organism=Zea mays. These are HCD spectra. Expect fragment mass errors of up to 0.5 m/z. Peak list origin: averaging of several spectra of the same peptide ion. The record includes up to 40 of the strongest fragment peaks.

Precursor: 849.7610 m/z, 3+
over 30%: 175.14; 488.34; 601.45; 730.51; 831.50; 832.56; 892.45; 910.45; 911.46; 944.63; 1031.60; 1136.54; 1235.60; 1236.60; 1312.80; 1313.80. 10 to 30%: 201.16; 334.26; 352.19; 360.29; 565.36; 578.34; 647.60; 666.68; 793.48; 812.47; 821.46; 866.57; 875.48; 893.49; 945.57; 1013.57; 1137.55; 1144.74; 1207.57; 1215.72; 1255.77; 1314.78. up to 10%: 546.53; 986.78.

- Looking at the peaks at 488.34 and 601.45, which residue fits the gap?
  The distance between the peaks is 113.11, which fits the residue mass of leucine or isoleucine (L/I), 113.08.

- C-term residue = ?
  R = arginine.

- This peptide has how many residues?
  24 residues.

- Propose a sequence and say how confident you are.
  HDVPESSSAPEVPALSLTEIQNAR
Confidence in the match: 0.99

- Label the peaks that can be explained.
  m/z 175.14: y1
m/z 334.26: b3-H2O
m/z 352.19: b3
m/z 360.29: y3
m/z 488.34: y4
m/z 578.34: b5
m/z 601.45: y5
m/z 666.68: b13++
m/z 730.51: y6
m/z 793.48: b16-H2O++
m/z 821.46: b8-H2O
m/z 831.50: y7
m/z 832.56: y7 iso1
m/z 892.45: b9-H2O
m/z 893.49: b9-H2O iso1
m/z 910.45: b9
m/z 911.46: b9 iso1
m/z 944.63: y8
m/z 945.57: y8 iso1
m/z 1013.57: y9-H2O
m/z 1031.60: y9
m/z 1136.54: b11
m/z 1137.55: b11 iso1
m/z 1144.74: y10
m/z 1215.72: y11
m/z 1235.60: b12
m/z 1236.60: b12 iso1
m/z 1312.80: y12
m/z 1313.80: y12 iso1

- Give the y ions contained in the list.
  y1, y3, y4, y5, y6, y7, y8, y9, y10, y11 and y12.

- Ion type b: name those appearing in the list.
  b3, b5, b9, b11, b12 and b13.

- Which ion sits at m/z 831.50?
  The peak at m/z 831.50 is y7: the last 7 residues (TEIQNAR), charge 1+.